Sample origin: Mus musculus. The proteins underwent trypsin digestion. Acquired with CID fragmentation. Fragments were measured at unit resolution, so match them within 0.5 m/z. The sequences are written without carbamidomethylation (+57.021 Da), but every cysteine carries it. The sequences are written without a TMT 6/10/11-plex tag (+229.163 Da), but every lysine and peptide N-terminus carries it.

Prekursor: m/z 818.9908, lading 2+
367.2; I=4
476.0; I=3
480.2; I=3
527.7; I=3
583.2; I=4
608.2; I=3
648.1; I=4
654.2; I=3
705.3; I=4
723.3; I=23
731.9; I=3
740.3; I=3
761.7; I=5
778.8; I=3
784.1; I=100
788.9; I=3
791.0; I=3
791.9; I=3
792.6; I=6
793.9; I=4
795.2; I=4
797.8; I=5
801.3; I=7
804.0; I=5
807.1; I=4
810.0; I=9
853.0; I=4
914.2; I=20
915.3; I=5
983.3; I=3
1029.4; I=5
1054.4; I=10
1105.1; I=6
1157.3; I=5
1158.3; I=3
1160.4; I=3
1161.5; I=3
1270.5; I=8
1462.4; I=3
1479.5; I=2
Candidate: HLQDLFAPLVVR
Certainty: high
Calculated monoisotopic mass: 1635.9664 Da; Explained intensity: 73%; Cleavages seen: 7 of 11; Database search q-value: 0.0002; Source protein: Calcium-dependent secretion activator 1 (Cadps, Q80TJ1); Organism: Mus musculus; Neutral mass: 1635.967 Da
Identified fragments:
y7-NH3: 784.1
b4: 723.3
y8: 914.2
b7: 1054.4
p-H2O 2+: 810.0
y11: 1270.5
y7: 801.3
y8 iso1: 915.3
y10: 1157.3
y9: 1029.4
y5: 583.2
b4-H2O: 705.3
b1: 367.2
b6: 983.3
y6: 654.2
y10 iso1: 1158.3
b2: 480.2
b3: 608.2